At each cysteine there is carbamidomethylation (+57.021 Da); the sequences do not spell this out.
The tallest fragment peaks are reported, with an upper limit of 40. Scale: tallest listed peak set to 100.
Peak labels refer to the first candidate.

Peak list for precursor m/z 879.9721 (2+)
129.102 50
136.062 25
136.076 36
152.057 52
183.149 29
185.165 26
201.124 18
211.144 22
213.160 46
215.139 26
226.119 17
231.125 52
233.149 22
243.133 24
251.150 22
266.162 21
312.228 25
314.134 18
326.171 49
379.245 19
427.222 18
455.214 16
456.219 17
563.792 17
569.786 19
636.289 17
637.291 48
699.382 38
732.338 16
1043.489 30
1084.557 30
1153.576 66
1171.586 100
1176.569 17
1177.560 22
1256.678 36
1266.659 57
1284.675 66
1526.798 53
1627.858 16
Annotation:
y2+ 233.149
y10++ 569.786
b2+ 266.162
b3+ 379.245
b9+ 1084.557
b10+ 1171.586
b11+ 1284.675
b12++ 699.382
b13+ 1526.798
b14+ 1627.858
y2-H2O+ 215.139
b10-H2O+ 1153.576
b11-H2O+ 1266.659
a11+ 1256.678
SI internal 201.124
LE internal 243.133
HL internal 251.150
Peptide candidates:
1) KHLEINPDHSIIETL - 0.99
Mods: none | Formula: C78H127N21O25 | Monoisotopic mass: 1757.9312 Da | Mass error: -0.9 ppm | Matched intensity: 49% | Protein: Heat shock protein HSP 90-alpha (Hsp90aa1, P07901) | Residues: 633-647

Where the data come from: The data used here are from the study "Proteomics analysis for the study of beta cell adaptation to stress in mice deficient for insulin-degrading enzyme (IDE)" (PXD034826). Derived from Mus musculus. Sample details: strain: NOD; material: pancreatic islets. The digesting enzyme was trypsin. Spectrometer: timsTOF. Multiply charged fragments may be listed at their singly charged m/z, since the data were charge-deconvoluted.